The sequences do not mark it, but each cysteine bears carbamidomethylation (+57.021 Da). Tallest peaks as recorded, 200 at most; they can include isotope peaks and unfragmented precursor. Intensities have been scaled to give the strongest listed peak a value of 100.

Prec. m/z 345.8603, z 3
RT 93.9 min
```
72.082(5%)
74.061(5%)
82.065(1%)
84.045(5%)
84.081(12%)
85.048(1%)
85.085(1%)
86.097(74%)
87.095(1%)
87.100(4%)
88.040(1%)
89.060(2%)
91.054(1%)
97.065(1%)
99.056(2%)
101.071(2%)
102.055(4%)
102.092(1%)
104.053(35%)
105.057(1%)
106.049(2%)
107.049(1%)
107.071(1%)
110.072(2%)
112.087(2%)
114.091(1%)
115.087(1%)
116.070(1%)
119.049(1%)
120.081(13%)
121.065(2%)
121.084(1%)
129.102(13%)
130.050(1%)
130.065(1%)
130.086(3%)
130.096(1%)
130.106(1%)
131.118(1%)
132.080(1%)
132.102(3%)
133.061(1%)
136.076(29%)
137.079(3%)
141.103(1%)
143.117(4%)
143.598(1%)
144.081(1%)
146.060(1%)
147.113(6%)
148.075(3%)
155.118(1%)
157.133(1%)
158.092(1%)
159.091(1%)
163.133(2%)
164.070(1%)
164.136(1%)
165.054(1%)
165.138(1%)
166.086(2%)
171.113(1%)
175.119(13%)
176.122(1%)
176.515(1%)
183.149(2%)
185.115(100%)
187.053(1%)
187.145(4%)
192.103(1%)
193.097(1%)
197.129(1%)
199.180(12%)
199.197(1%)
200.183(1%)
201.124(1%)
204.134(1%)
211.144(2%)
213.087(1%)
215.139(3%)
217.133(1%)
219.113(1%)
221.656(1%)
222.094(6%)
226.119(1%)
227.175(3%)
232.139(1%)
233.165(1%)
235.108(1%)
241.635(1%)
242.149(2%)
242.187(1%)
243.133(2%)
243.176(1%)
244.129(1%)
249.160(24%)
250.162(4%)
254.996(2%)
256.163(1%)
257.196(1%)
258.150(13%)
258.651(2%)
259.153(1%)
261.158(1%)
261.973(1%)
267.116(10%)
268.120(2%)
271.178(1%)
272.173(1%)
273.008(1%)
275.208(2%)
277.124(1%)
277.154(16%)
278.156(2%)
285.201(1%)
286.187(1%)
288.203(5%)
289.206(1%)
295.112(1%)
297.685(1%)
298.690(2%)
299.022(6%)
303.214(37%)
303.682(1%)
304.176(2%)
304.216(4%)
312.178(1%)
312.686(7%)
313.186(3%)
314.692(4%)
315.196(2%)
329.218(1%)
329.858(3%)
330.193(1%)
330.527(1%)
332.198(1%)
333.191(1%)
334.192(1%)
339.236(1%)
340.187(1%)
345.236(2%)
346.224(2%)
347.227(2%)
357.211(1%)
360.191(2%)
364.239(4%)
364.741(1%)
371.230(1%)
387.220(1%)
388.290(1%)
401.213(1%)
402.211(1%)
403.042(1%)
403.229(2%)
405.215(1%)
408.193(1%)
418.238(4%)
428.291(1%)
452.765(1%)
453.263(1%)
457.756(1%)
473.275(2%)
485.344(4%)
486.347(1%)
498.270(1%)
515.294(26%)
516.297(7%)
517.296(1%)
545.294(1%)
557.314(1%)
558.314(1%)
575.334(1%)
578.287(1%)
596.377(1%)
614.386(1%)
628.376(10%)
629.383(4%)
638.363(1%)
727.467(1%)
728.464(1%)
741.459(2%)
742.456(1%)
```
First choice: MYLLPDKR (likely); else MYLLPDRK (unlikely)
Measured neutral mass: 1034.559 Da
Fragment annotation (first sequence):
y1 +R 175.119
y2 +K 303.214
y3 +D 418.238
y4 +P 515.294
y4^2 258.150
y5 +L 628.376
y5^2 314.692
y6 +L 741.459
y6^2 371.230
y7^2 +Y 452.765
b2 +MY 295.112
b3 +L 408.193
y1-NH3 158.092
y2-H2O 285.201
y2-NH3 286.187
y2-NH3^2 143.598
y3-NH3 401.213
y4-NH3 498.270
a2 267.116
prec-NH3^3 340.187
internal LP-CO 183.149
internal LL-CO 199.180
internal LP 211.144
internal PD 213.087
internal LL 227.175
internal DK 244.129
internal YL-CO 249.160
internal YL 277.154
imm. K-NH3 84.081
imm. L/I 86.097
imm. D 88.040
imm. M 104.053
imm. R-NH3 112.087
imm. Y 136.076
imm. K-NH3 iso1 85.085
imm. L/I iso1 87.100
imm. M iso1 105.057
imm. Y iso1 137.079
y1 iso1 176.122
internal LL-CO iso1 200.183
internal YL-CO iso1 250.162
y4^2 iso1 258.651
y4^2 iso2 259.153
a2 iso1 268.120
internal YL iso1 278.156
y2 iso1 304.216
y5^2 iso1 315.196
y7^2 iso1 453.263
y4 iso1 516.297
y4 iso2 517.296
y5 iso1 629.383
y6 iso1 742.456

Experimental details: The material is from Homo sapiens. The sample: material: peripheral blood mononuclear cell nuclear extract; treatment: none (nuclear proteome); extract: nuclear extract, FASP digest; method: label-free, UPS2 spike-in. Proteins were digested with trypsin. Fragmented using HCD.